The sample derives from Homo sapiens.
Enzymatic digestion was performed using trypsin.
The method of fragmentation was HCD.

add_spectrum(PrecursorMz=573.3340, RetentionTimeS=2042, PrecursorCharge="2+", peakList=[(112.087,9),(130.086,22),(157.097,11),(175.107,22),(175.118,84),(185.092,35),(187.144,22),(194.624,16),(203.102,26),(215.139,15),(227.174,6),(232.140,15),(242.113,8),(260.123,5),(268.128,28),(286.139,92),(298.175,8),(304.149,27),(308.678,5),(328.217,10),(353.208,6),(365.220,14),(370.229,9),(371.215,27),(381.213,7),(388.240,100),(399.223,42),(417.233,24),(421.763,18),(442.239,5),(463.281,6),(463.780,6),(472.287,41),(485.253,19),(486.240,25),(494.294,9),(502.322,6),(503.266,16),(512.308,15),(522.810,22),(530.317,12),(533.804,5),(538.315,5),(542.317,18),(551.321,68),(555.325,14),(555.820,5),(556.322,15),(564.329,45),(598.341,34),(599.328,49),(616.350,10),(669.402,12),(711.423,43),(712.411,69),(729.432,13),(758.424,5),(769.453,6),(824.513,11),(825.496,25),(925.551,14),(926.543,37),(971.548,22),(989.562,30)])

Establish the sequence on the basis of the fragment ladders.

The 2+ precursor ion, m/z 573.3340, has neutral mass 1144.653 Da.

y series (read from the C-terminus; start 19.018, water plus a proton):
y1 175.118: +156.100 = R
y3 388.240: +213.122 = maybe G + R, or N + V; order not shown
y4 503.266: +115.026 = D
y5 616.350: +113.084 = L/I
y6 729.432: +113.082 = L/I
How far from the last y ion to MH+? 416.23 = a stretch that the mass alone does not identify

Reading the b ions from the N-terminus, with a proton (1.007) as the start:
b2 203.102: +202.095 = maybe A + M, or T + T; order not shown
b3 304.149: +101.047 = T
b4 417.233: +113.084 = L/I
b5 530.317: +113.084 = L/I
b7 758.424: +228.107 = maybe D + L/I, or E + V, or M + P; order not shown
b9 971.548: +213.124 = maybe G + R, or N + V; order not shown
Delta mass, final b ion to full peptide (MH+ minus water): 156.10 = R

Result: {202.095}TLLLD{213.124}R, incomplete where a mass is shown. Mass does not tell L from I, so L stands for either.

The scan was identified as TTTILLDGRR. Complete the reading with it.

The gap of 202.095 is TT, calculated 202.095.
The gap of 213.124 is GR, calculated 213.123.
The peptide's calculated mass is 1144.656 Da.

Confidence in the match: very high, 99%
Interpreted peaks: 112.087 (immonium R-NH3) | 175.107 (a2) | 175.118 (y1) | 185.092 (b2-H2O) | 187.144 (TI-CO internal) | 203.102 (b2) | 215.139 (TI internal) | 227.174 (IL internal) | 286.139 (b3-H2O) | 304.149 (b3) | 308.678 (y5(2+)) | 365.220 (y6(2+)) | 370.229 (y3-H2O) | 371.215 (y3-NH3) | 388.240 (y3) | 399.223 (b4-H2O) | 417.233 (b4) | 421.763 (y7(2+)) | 442.239 (LDGR internal) | 463.281 (y8-H2O(2+)) | 463.780 (y8-H2O(2+) iso1) | 472.287 (y8(2+)) | 485.253 (y4-H2O) | 486.240 (y4-NH3) | 502.322 (a5) | 503.266 (y4) | 512.308 (b5-H2O) | 522.810 (y9(2+)) | 530.317 (b5) | 564.329 (parent-H2O(2+)) | 598.341 (y5-H2O) | 599.328 (y5-NH3) | 616.350 (y5) | 711.423 (y6-H2O) | 712.411 (y6-NH3) | 729.432 (y6) | 758.424 (b7) | 824.513 (y7-H2O) | 825.496 (y7-NH3) | 925.551 (y8-H2O) | 926.543 (y8-NH3) | 971.548 (b9)